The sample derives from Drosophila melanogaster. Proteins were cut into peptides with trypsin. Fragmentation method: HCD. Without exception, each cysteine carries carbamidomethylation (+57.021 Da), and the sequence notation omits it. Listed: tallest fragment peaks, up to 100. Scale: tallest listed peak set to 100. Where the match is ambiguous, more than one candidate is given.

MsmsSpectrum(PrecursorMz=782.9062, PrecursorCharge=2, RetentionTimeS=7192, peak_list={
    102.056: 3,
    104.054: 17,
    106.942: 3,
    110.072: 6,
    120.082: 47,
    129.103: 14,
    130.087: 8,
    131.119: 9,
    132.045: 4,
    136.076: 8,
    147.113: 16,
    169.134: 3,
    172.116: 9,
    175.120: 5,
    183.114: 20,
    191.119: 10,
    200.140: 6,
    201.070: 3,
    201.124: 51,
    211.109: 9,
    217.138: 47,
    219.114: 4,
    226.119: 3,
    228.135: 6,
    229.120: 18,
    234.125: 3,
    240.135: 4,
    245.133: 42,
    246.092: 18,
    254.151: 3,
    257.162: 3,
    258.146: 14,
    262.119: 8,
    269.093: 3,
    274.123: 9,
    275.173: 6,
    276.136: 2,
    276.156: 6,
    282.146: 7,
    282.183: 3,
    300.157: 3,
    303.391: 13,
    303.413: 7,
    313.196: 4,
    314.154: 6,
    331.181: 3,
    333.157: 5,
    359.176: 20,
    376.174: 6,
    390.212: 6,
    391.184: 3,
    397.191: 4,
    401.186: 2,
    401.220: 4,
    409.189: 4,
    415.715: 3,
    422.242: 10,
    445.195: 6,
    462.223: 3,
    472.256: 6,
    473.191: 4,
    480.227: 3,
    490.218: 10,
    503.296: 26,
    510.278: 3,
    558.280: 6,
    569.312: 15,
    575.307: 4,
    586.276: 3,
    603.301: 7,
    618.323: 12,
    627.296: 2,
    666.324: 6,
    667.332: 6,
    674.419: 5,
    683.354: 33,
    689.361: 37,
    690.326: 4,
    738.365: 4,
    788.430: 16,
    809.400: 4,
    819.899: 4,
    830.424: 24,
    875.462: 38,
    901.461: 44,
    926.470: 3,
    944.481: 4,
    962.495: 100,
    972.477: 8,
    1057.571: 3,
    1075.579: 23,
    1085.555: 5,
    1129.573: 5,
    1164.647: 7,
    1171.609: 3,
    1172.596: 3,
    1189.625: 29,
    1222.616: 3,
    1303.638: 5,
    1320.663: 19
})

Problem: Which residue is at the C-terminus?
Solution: Residue: arginine (R).

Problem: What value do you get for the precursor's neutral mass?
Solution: First m/z − 1.00728, then × 2: 1563.798 Da.

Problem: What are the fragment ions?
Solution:
m/z 104.054: Imm-M
m/z 175.120: y1
m/z 183.114: internal-LS-H2O
m/z 200.140: internal-NL-CO
m/z 201.124: internal-LS
m/z 217.138: a2
m/z 228.135: internal-NL
m/z 229.120: internal-DL
m/z 240.135: internal-SVA-H2O
m/z 245.133: b2
m/z 246.092: internal-MN
m/z 258.146: internal-SVA
m/z 300.157: internal-ADL
m/z 359.176: internal-LMN
m/z 376.174: b3
m/z 390.212: y3
m/z 462.223: a4
m/z 473.191: b4-NH3
m/z 490.218: b4
m/z 503.296: y4
m/z 575.307: a5
m/z 586.276: b5-NH3
m/z 603.301: b5
m/z 618.323: y5
m/z 689.361: y6
m/z 788.430: y7
m/z 875.462: y8
m/z 944.481: y9-H2O
m/z 962.495: y9
m/z 1057.571: y10-H2O
m/z 1075.579: y10
m/z 1171.609: y11-H2O
m/z 1172.596: y11-NH3
m/z 1189.625: y11
m/z 1303.638: y12-NH3
m/z 1320.663: y12

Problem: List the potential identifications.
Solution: MLMNLSSVADLNTR, 90%

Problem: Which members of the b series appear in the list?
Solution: b2, b3, b4 and b5.

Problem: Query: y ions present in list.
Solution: y1, y3, y4, y5, y6, y7, y8, y9, y10, y11 and y12.

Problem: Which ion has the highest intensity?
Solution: The m/z 962.495 peak is y9, meaning the last 9 residues (SSVADLNTR), charge 1+.

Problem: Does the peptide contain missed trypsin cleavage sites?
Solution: None.